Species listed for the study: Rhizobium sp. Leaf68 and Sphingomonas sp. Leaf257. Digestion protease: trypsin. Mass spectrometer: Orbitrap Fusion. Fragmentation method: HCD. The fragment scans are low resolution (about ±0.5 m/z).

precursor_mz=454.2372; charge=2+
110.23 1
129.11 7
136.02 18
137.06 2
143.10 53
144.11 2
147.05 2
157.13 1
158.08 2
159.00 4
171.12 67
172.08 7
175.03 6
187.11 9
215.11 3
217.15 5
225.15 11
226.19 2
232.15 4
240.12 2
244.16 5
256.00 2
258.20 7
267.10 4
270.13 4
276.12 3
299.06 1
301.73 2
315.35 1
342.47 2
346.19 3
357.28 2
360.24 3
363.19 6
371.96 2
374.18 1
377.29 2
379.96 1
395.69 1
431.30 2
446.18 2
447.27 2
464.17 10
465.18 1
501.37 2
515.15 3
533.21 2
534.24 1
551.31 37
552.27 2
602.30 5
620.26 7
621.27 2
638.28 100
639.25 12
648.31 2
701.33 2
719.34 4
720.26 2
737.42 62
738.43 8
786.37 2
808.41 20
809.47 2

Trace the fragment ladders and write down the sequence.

With a charge of 2+, the precursor at m/z 454.2372 amounts to 906.460 Da as a neutral molecule.

The y-ion series, read from the C-terminus, with a start of 19.018 (water plus a proton):
y1 175.03: +156.01 = R
y2 232.15: +57.12 = G
y3 363.19: +131.04 = M
y4 464.17: +100.98 = T
y5 551.31: +87.14 = S
y6 638.28: +86.97 = S
y7 737.42: +99.14 = V
y8 808.41: +70.99 = A
Between the last y ion and the whole peptide (MH+): 99.06 = V

b ions in order from the N-terminus, measured from a proton (1.007):
b2 171.12: +170.11 = a gap, perhaps A + V, or G + L/I
b3 270.13: +99.01 = V
b4 357.28: +87.15 = S

This spectrum was matched to VAVSSTMGR, which has a computed mass of 906.459 Da.

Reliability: 0.99
Peak annotations: 143.10: a2, 158.08: y1-NH3, 171.12: b2, 175.03: y1, 215.11: y2-NH3, 232.15: y2, 270.13: b3, 276.12: y5^2, 346.19: y3-NH3, 357.28: b4, 363.19: y3, 464.17: y4, 465.18: y4 iso1, 533.21: y5-H2O, 551.31: y5, 552.27: y5 iso1, 620.26: y6-H2O, 638.28: y6, 639.25: y6 iso1, 719.34: y7-H2O, 720.26: y7-H2O iso1, 737.42: y7, 738.43: y7 iso1, 808.41: y8, 809.47: y8 iso1